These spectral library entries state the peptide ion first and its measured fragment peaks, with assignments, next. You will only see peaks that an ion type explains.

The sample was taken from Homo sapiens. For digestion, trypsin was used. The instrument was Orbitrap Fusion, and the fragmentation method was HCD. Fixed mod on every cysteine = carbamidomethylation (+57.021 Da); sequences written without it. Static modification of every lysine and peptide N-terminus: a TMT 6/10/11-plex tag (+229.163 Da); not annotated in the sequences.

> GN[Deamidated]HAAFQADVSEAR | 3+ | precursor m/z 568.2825
#1 101.071 : 60 = Imm-Q
#2 110.071 : 275 = Imm-H
#3 120.081 : 198 = Imm-F
#4 175.119 : 239 = y1
#5 230.170 : 379 = whole tag
#6 246.156 : 165 = y2
#7 261.137 : 71 = b3-H2O²⁺
#8 270.142 : 999 = b3²⁺
#9 305.661 : 694 = b4²⁺
#10 341.179 : 747 = b5²⁺
#11 402.218 : 283 = b2
#12 414.714 : 125 = b6²⁺
#13 478.744 : 114 = b7²⁺
#14 539.277 : 309 = b3
#15 561.299 : 337 = y5
#16 571.775 : 106 = b9²⁺
#17 610.316 : 125 = b4
#18 676.324 : 302 = y6
#19 681.350 : 186 = b5
#20 747.364 : 603 = y7
#21 828.422 : 118 = b6
#22 858.395 : 174 = y8-NH3
#23 875.420 : 348 = y8
#24 1022.489 : 360 = y9
#25 1093.526 : 135 = y10
Confidence: very high

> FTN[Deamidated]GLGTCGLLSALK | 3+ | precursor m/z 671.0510
#1 120.081 : 151 = Imm-F
#2 133.043 : 82 = Imm-C(cam)
#3 201.123 : 54 = int LS
#4 230.170 : 232 = whole tag
#5 331.142 : 62 = int CGL
#6 376.275 : 829 = y1
#7 489.360 : 742 = y2
#8 560.396 : 400 = y3
#9 647.430 : 999 = y4
#10 650.335 : 187 = b4
#11 760.514 : 410 = y5
#12 763.414 : 329 = b5
#13 820.441 : 322 = b6
#14 903.480 : 120 = b7-H2O
#15 921.490 : 198 = b7
#16 930.621 : 64 = y7
#17 1081.517 : 96 = b8
#18 1138.540 : 666 = b9
#19 1223.634 : 77 = a10
#20 1251.622 : 236 = b10
Confidence: high

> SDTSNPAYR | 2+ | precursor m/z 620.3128
#1 112.087 : 52 = Imm-R-NH3
#2 136.076 : 169 = Imm-Y
#3 158.092 : 61 = y1-NH3
#4 169.097 : 45 = int PA
#5 175.119 : 548 = y1
#6 230.170 : 354 = whole tag
#7 317.202 : 58 = b1
#8 321.155 : 187 = y2-NH3
#9 338.183 : 43 = y2
#10 432.229 : 428 = b2
#11 489.245 : 194 = y4-NH3
#12 506.272 : 180 = y4
#13 533.277 : 61 = b3
#14 602.301 : 54 = b4-H2O
#15 603.287 : 131 = y5-NH3
#16 611.307 : 311 = p-H2O²⁺
#17 706.353 : 101 = a5
#18 707.348 : 111 = y6
#19 716.343 : 58 = b5-H2O
#20 734.353 : 999 = b5
#21 808.396 : 589 = y7
#22 831.411 : 64 = b6
#23 874.446 : 91 = a7
#24 902.442 : 566 = b7
#25 906.399 : 35 = y8-NH3
#26 923.422 : 111 = y8
#27 1037.504 : 114 = a8
#28 1065.503 : 227 = b8
Confidence: very high

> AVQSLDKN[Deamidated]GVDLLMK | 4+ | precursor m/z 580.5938
#1 104.053 : 47 = Imm-M
#2 201.123 : 40 = int SL
#3 229.118 : 27 = int LD
#4 230.170 : 110 = whole tag
#5 254.163 : 25 = y2²⁺
#6 301.207 : 35 = b1
#7 376.276 : 485 = y1
#8 387.151 : 36 = int N[Deamidated]GVD
#9 400.276 : 73 = b2
#10 473.293 : 34 = int DK
#11 507.316 : 910 = y2
#12 528.334 : 97 = b3
#13 588.319 : 18 = int DKN[Deamidated]
#14 597.356 : 67 = b4-H2O
#15 600.872 : 169 = b7²⁺
#16 615.367 : 148 = b4
#17 620.401 : 232 = y3
#18 645.343 : 34 = int DKN[Deamidated]G
#19 658.385 : 207 = b8²⁺
#20 677.891 : 28 = b9-H2O²⁺
#21 686.896 : 154 = b9²⁺
#22 711.424 : 20 = b5-NH3
#23 733.489 : 26 = y4
#24 736.430 : 68 = b10²⁺
#25 784.939 : 36 = b11-H2O²⁺
#26 793.944 : 999 = b11²⁺
#27 843.478 : 67 = b6
#28 848.514 : 46 = y5
#29 850.486 : 390 = b12²⁺
#30 907.029 : 76 = b13²⁺
Confidence: very high

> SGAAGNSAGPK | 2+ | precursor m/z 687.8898
#1 230.170 : 999 = whole tag
#2 289.207 : 79 = a1
#3 317.201 : 210 = b1
#4 374.224 : 137 = b2
#5 376.275 : 217 = y1
#6 417.265 : 126 = a3
#7 445.259 : 249 = b3
#8 473.327 : 339 = y2
#9 516.298 : 326 = b4
#10 530.350 : 274 = y3
#11 573.321 : 107 = b5
#12 601.388 : 148 = y4
#13 678.887 : 384 = p-H2O²⁺
#14 679.387 : 431 = p-H2O²⁺ isotope
#15 774.397 : 183 = b7
#16 802.463 : 122 = y6
#17 845.432 : 346 = b8
#18 859.483 : 250 = y7
#19 902.455 : 318 = b9
#20 930.520 : 191 = y8
#21 1001.556 : 93 = y9
#22 1058.572 : 153 = y10
Confidence: very high